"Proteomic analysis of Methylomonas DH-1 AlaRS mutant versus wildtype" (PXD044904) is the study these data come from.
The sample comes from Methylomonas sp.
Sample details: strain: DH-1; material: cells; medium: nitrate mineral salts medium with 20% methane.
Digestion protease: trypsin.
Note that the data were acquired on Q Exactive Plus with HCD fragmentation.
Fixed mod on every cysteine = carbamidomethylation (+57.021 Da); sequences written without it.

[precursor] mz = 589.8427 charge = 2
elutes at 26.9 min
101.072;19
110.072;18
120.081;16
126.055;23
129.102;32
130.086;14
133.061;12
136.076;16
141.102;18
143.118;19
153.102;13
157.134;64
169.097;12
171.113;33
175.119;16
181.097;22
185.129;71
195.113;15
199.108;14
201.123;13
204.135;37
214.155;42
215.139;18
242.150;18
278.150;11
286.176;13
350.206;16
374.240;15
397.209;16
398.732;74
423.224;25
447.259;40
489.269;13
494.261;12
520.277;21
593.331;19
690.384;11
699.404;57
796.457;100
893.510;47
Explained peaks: none
Likeliest peptide: unidentified
Measured neutral mass: 1177.671 Da